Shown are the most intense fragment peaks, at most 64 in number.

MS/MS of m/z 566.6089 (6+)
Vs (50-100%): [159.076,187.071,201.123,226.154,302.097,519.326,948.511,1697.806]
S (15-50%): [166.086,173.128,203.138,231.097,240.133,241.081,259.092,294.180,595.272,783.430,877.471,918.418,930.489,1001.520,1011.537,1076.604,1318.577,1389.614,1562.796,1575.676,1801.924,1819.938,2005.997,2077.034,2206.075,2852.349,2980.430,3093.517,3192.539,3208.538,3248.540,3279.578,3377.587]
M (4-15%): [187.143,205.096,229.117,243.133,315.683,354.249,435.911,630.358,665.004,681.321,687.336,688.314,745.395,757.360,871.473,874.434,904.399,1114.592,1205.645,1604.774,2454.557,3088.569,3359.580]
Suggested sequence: DADLKKMEEEEAGEEKEEVEKATEQPKKF
Match probability: 99%
Modified residues: none | Calculated monoisotopic mass: 3393.6134 Da | Error: -1.1 ppm | Backbone bonds with an ion: 17 of 28 | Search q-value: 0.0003 | Organism: Caenorhabditis elegans | Precursor neutral mass: 3393.610 Da | Order not fixed by the main ion series: K6-E10, G13-E14, E15-K16, E17-V19, T23-Q25, P26-K27
Annotation:
y1	166.086
y2	294.180
y4	519.326
y7	877.471
y8	948.511
y9	1076.604
y10	1205.645
y13	1562.796
y15	1819.938
y17	2005.997
y18	2077.034
y19	2206.075
y24	2852.349
y25	2980.430
y26	3093.517
y27	3208.538
y27++	1604.774
y28	3279.578
b2	187.071
b3	302.097
b10++	595.272
b11	1318.577
b12	1389.614
b14	1575.676
y5-NH3	630.358
y5-NH3++	315.683
y15-H2O	1801.924
a2	159.076
precursor++	1697.806
internal DL-CO	201.123
internal PK	226.154
internal DL	229.117
internal TE	231.097
internal EE-H2O	241.081
internal EE	259.092
internal PKK	354.249

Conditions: Sample: Caenorhabditis elegans. Conditions of this sample: strain: syp-4::ha(ie29); gfp::cosa-1(meIs8); genotype: HA-tagged SYP-4, GFP-tagged COSA-1; material: meiotic nuclei from germline; time: young adult (48 hours after L1); medium: peptone-enriched nematode growth medium with E. coli OP50; treatment: bait: anti-HA antibody (SYP-4::HA); extract: anti-HA immunoprecipitation, in-gel digestion. The proteins had been digested by chymotrypsin.